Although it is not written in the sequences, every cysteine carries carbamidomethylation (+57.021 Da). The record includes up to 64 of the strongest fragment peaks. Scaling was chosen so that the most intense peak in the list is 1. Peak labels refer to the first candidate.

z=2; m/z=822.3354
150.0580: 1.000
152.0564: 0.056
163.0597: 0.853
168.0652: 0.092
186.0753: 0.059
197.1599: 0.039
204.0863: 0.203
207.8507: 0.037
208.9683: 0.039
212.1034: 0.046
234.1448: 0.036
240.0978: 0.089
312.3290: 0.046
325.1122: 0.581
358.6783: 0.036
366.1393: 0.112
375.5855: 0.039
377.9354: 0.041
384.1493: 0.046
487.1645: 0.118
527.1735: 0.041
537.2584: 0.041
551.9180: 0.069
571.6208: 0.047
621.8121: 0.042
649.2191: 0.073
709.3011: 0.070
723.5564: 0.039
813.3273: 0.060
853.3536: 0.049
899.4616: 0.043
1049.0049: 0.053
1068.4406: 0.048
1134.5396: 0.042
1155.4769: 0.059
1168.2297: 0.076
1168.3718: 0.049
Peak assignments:
| m/z | ion |
|---|---|
| 234.14 | y2 |
| 709.30 | y7 |
| 853.35 | y9 |
| 1068.44 | y11 |
| 1155.48 | y12 |
| 240.10 | b2-H2O |
| 384.15 | b4-H2O |
| 813.33 | p-H2O++ |
Leading candidate: EQSGSSTNGSN[+0.9840]GSESSK [0.85]; other [0.15]
Mods: deamidation on N11
Mass error: +0.5 ppm
Explained intensity: 10%
Bonds covered: 5 of 16
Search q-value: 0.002
Order not shown by the fragments: E1-S5, T7-N8, G9-S10, N11-S15, S16-K17

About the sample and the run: Tissue samples come in paired C and N pieces from nine donors (G2–G10), possibly cancer and adjacent normal tissue. Plasma and RB samples were processed in triplicate with additional pretreatment variants (SMSC, RPR). Digest: trypsin. Fragmentation = HCD.